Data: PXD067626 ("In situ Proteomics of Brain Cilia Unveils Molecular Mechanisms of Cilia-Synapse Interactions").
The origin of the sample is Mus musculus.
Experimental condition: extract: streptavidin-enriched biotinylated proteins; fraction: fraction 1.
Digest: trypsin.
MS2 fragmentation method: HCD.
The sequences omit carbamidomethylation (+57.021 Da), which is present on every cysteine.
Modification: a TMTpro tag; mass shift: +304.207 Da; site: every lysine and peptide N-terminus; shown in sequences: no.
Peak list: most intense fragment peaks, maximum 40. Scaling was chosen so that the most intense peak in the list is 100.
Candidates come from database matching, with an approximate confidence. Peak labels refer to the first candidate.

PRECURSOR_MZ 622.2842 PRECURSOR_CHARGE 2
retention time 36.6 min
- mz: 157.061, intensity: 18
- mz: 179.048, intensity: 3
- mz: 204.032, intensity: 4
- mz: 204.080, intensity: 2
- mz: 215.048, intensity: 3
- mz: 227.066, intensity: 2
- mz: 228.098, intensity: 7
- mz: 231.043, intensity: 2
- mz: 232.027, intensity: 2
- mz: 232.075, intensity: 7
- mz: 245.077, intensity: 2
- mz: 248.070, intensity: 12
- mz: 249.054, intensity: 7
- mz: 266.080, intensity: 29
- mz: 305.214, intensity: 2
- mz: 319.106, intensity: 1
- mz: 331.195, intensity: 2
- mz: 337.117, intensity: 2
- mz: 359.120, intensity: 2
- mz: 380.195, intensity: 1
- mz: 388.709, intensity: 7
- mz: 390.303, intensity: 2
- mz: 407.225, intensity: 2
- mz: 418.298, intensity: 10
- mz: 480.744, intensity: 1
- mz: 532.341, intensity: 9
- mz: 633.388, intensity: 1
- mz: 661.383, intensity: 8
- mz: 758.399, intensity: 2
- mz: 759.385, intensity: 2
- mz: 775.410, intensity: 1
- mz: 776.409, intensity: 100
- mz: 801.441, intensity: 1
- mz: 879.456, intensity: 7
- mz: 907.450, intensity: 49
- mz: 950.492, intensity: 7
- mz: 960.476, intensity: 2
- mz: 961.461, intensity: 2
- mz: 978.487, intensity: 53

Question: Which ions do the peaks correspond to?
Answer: {"y2": 266.080, "y3": 337.117, "b1": 418.298, "b2": 532.341, "b3": 661.383, "b4": 776.409, "b5": 907.450, "b6": 978.487, "y2-18": 248.070, "y3-18": 319.106, "b4-18": 758.399, "b4-17": 759.385, "b6-18": 960.476, "b6-17": 961.461, "a1": 390.303, "a3": 633.388, "a5": 879.456, "a6": 950.492, "internal-AC-28": 204.080, "internal-ED-18": 227.066, "internal-AC": 232.075, "internal-ED": 245.077, "internal-NED": 359.120, "whole tag": 305.214}

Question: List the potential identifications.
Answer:
  LNEDMACS (almost certain, 99%)